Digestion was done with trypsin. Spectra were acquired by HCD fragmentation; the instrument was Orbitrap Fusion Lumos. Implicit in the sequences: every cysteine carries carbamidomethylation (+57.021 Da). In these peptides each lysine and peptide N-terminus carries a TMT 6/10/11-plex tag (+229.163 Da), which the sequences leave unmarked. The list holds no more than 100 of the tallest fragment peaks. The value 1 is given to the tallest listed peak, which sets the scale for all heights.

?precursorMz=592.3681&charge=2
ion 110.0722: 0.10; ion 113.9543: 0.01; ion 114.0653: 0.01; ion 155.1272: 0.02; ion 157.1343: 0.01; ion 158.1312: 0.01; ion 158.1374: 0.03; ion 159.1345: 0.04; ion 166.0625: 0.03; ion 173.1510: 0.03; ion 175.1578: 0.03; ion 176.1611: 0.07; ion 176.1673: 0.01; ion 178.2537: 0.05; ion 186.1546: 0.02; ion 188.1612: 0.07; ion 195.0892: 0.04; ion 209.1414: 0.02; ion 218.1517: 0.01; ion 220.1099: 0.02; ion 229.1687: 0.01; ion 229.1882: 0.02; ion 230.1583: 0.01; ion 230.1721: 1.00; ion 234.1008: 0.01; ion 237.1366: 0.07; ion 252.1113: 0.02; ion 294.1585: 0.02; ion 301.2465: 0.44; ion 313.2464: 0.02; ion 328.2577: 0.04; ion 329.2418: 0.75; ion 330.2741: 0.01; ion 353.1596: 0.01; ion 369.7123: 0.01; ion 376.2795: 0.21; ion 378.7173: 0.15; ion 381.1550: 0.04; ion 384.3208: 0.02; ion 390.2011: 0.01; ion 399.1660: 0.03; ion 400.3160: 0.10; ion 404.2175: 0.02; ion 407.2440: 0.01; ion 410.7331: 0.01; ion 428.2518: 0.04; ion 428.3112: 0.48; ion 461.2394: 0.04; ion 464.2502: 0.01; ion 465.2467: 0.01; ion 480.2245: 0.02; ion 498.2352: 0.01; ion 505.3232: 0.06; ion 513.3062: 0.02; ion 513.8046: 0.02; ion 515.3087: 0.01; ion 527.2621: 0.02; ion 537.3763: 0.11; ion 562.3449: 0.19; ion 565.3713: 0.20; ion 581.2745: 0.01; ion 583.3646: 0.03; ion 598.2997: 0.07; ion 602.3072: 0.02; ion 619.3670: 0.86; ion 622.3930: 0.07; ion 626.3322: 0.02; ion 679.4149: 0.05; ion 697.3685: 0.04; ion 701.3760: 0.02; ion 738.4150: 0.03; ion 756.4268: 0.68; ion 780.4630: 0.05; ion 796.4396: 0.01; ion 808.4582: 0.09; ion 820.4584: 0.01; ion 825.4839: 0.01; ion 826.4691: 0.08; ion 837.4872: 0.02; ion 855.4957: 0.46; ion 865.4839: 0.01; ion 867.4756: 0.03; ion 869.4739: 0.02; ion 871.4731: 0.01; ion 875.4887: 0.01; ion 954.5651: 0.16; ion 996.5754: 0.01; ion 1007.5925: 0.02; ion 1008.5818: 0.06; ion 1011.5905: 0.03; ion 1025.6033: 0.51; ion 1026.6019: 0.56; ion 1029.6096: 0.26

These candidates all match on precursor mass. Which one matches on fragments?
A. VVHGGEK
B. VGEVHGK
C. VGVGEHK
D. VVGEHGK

A, VVHGGEK. Matched b and y ions: 14 for A, 6 for B, 5 for C and 8 for D.

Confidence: near certain
Peaks accounted for: 110.0722 -> imm H, 195.0892 -> int. HG, 209.1414 -> int. VH-CO, 230.1721 -> tag ion, 237.1366 -> int. VH, 252.1113 -> int. HGG, 294.1585 -> int. VHG, 301.2465 -> a1, 329.2418 -> b1, 369.7123 -> y5-H2O(2+), 376.2795 -> y1, 378.7173 -> y5(2+), 381.1550 -> int. HGGE, 400.3160 -> a2, 428.2518 -> y6(2+), 428.3112 -> b2, 505.3232 -> y2, 537.3763 -> a3, 562.3449 -> y3, 565.3713 -> b3, 583.3646 -> prec-H2O(2+), 619.3670 -> y4, 622.3930 -> b4, 679.4149 -> b5, 738.4150 -> y5-H2O, 756.4268 -> y5, 780.4630 -> a6, 808.4582 -> b6, 837.4872 -> y6-H2O, 855.4957 -> y6